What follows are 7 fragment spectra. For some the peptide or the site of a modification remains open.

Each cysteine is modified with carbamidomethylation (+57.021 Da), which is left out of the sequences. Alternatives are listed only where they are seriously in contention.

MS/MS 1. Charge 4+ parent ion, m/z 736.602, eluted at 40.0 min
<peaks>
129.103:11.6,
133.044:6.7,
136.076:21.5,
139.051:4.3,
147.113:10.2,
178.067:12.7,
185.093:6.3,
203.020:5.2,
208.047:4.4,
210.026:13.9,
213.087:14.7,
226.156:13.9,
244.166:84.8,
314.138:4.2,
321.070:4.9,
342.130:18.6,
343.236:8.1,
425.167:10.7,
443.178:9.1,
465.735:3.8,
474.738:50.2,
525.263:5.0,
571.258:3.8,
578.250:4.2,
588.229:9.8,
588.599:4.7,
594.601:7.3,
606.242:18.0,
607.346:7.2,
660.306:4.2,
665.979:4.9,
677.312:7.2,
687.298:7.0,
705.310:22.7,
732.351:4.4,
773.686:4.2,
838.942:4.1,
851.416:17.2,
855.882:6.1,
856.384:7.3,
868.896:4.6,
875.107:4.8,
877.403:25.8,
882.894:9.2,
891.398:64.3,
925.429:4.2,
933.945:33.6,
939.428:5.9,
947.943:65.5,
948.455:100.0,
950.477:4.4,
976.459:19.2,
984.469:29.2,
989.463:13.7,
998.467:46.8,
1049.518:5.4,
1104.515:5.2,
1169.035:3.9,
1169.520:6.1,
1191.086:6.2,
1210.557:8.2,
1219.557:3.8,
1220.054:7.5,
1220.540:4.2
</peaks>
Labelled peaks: none
Peptide matches: no confident match

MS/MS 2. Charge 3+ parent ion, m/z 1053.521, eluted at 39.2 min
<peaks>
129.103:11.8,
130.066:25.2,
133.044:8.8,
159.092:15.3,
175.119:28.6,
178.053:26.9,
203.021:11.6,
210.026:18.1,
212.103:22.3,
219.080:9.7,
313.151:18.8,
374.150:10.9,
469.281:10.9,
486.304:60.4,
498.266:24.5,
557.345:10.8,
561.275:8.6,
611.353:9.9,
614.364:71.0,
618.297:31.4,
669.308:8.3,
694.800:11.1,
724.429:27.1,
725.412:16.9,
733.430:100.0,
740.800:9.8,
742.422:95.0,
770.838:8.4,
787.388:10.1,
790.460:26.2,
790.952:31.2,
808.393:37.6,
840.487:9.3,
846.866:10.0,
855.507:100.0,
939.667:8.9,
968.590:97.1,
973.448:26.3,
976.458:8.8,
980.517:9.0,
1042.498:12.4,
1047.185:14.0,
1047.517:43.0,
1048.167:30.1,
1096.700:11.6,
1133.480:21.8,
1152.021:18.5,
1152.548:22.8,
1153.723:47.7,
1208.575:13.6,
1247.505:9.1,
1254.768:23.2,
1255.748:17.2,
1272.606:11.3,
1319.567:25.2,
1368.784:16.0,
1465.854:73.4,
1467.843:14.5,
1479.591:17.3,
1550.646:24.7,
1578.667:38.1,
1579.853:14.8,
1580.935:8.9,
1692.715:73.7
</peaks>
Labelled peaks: 175.119 [y1], 486.304 [y4], 557.345 [y5], 614.364 [y6], 742.422 [y7], 855.507 [y8], 968.590 [y9], 1096.700 [y10], 1153.723 [y11], 1254.768 [y12], 1368.784 [y13], 1465.854 [y14], 733.430 [y14++], 790.460 [y15++], 219.080 [b2], 787.388 [b7], 973.448 [b9], 1133.480 [b10], 1319.567 [b11], 1479.591 [b12], 1578.667 [b13], 1692.715 [b14], 846.866 [b14++], 1152.021 [b20++], 1208.575 [b21++], 1272.606 [b22++], 469.281 [y4-NH3], 724.429 [y14-H2O++], 1047.185 [prec-H2O+++], 1047.517 [prec-NH3+++], 212.103 [internal NP], 313.151 [internal PNT], 374.150 [internal CVN], 498.266 [internal PNTGK], 611.353 [internal PNTGKL], 133.044 [immonium C(cam)], 159.092 [immonium W]
Peptide matches:
#1 MSLNGQRGECWCVNPNTGKLIQGAPTIR picked at isotope +1 | 99%
Modified residues: only the fixed ones; Share of listed intensity explained: 74%; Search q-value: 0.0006

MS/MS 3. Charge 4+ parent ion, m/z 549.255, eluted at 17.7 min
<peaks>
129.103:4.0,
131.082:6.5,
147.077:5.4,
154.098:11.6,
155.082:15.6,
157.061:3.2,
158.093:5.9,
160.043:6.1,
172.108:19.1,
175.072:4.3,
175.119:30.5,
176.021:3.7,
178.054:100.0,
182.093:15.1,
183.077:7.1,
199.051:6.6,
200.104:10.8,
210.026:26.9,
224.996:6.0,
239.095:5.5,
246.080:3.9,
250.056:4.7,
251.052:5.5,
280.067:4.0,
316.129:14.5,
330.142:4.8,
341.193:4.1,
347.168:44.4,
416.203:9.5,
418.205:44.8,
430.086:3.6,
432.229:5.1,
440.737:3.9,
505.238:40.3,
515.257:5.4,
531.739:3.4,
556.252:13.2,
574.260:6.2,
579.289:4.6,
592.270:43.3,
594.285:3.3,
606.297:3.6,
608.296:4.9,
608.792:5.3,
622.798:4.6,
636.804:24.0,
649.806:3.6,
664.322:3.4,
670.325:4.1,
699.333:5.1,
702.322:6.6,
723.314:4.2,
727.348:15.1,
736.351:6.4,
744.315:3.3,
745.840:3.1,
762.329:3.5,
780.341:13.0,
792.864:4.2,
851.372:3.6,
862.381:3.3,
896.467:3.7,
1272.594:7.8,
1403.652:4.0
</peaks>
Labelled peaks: 175.119 [y1], 347.168 [y3], 418.205 [y4], 505.238 [y5], 862.381 [b8], 158.093 [y1-NH3], 330.142 [y3-NH3]
Peptide matches:
#1 ETQTDSISRYETSSTSAGDR picked at isotope +3 | 85%
Modified residues: none; Share of listed intensity explained: 25%; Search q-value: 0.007

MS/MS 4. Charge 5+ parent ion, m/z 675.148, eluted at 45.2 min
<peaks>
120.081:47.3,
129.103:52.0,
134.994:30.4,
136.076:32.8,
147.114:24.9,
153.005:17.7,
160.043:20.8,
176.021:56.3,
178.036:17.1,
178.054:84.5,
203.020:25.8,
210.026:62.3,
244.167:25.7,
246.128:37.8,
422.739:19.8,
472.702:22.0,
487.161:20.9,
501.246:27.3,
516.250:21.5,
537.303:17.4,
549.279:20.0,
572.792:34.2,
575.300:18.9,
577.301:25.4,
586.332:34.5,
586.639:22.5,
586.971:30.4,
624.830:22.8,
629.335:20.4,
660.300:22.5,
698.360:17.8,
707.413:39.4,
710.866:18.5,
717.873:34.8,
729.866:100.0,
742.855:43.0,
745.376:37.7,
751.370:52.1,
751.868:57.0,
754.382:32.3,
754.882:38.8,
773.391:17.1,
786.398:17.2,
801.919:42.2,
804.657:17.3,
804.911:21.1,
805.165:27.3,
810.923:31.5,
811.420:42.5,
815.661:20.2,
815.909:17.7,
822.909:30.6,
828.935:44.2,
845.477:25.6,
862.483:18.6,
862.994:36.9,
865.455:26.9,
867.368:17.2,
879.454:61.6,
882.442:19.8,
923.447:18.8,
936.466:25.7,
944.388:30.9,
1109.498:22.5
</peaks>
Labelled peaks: 147.114 [y1], 537.303 [y4], 707.413 [y6], 422.739 [y7++], 751.370 [y12++], 501.246 [y12+++], 572.792 [b10++], 629.335 [b11++], 710.866 [b12++], 754.382 [b13++], 810.923 [b14++], 879.454 [b15++], 586.639 [b15+++], 129.103 [y1-H2O], 742.855 [y12-NH3++], 745.376 [b13-H2O++], 801.919 [b14-H2O++], 487.161 [internal PNCD], 136.076 [immonium Y], 586.971 [b15+++ M+1], 751.868 [y12++ M+1], 754.882 [b13++ M+1], 811.420 [b14++ M+1]
Peptide matches:
#1 LPDERGPLEHLYSLHIPNCDK(carb)HGLYNLK | 35%

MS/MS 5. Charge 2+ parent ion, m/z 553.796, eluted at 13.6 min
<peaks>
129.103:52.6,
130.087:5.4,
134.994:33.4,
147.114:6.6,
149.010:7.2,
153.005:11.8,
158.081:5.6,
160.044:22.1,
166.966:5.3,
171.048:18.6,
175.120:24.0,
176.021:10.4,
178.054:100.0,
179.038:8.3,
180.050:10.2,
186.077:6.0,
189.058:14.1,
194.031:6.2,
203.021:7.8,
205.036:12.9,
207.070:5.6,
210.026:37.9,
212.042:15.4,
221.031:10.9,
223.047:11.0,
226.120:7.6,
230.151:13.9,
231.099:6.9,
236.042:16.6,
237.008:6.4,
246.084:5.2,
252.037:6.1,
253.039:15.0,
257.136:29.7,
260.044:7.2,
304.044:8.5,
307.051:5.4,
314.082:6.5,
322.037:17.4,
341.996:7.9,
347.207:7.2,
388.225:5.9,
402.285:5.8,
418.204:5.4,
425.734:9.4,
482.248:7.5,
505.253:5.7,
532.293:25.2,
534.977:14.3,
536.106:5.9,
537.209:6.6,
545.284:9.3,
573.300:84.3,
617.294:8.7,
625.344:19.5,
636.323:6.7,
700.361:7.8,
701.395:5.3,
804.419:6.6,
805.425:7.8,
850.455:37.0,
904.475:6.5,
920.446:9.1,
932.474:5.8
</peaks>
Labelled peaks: 175.120 [y1], 625.344 [y7], 850.455 [y10], 425.734 [y10++], 257.136 [b2], 482.248 [b5], 636.323 [b7], 804.419 [b9], 932.474 [b11], 904.475 [a11], 545.284 [prec-NH3++]
Peptide matches:
#1 (carb)-GRPGAPGPAGAR | 25%

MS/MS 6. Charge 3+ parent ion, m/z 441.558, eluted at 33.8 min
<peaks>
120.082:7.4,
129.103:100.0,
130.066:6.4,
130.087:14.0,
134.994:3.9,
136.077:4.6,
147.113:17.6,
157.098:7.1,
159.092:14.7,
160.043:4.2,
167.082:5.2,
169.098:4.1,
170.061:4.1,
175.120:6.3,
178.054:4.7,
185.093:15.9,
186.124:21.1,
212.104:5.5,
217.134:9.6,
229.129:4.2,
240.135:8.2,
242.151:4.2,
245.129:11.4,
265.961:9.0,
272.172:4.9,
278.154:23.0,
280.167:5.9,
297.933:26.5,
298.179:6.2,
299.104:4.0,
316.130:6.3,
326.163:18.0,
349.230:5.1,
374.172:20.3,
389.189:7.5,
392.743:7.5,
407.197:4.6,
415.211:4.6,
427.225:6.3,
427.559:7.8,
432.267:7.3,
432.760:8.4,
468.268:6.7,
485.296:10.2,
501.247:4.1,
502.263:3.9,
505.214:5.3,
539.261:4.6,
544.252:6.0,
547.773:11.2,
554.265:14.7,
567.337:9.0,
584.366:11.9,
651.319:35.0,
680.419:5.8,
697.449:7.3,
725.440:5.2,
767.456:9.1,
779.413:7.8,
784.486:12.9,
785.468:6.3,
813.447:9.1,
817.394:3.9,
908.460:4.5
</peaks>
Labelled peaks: 147.113 [y1], 278.154 [y2], 407.197 [y3], 554.265 [y4], 651.319 [y5], 326.163 [y5++], 779.413 [y6], 908.460 [y7], 547.773 [y8++], 229.129 [b2], 415.211 [b3], 544.252 [b4], 129.103 [y1-H2O], 130.087 [y1-NH3], 389.189 [y3-H2O], 539.261 [y8-NH3++], 212.104 [b2-NH3], 374.172 [internal PFE], 505.214 [internal PFEM], 120.082 [immonium F], 159.092 [immonium W]
Peptide matches:
#1 (carb)-GKWEKPFEMK | 90%
Modified residues: carbamylation on the N-terminus; Share of listed intensity explained: 50%

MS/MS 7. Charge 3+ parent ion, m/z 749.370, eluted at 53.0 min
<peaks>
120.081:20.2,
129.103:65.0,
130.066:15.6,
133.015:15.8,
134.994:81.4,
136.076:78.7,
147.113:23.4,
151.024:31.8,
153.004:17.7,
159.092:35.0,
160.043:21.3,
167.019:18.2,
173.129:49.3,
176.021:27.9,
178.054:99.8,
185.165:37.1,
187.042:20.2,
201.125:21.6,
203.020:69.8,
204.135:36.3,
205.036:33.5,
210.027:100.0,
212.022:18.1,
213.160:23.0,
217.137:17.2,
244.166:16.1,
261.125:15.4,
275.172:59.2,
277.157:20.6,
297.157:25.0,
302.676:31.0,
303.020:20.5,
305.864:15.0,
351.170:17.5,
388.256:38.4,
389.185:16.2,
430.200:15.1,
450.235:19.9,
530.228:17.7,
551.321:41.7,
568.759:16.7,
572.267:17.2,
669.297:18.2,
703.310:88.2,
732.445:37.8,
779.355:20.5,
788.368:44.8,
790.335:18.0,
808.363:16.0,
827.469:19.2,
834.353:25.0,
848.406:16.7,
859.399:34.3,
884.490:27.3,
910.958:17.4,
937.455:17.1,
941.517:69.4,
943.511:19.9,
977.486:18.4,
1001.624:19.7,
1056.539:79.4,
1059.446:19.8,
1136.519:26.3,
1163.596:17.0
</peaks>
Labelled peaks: 147.113 [y1], 204.135 [y2], 275.172 [y3], 388.256 [y4], 551.321 [y5], 827.469 [y7], 884.490 [y8], 941.517 [y9], 1056.539 [y10], 788.368 [b7], 859.399 [b8], 430.200 [b8++], 129.103 [a1], 136.076 [immonium Y]
Peptide matches:
#1 (carb)-IMKGEADAMSLDGGYLYIAGK | 60%
#2 IMK(carb)GEADAMSLDGGYLYIAGK | 15%
The fragments leave the site open.

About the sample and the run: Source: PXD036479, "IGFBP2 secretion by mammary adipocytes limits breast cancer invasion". Sample organism: Homo sapiens. Sample conditions: material: conditioned medium; extract: GFP-trap immunoprecipitation after DTBP cross-linking. Proteolysis was carried out with trypsin. Fragmentation by HCD; spectra measured on Q Exactive HF.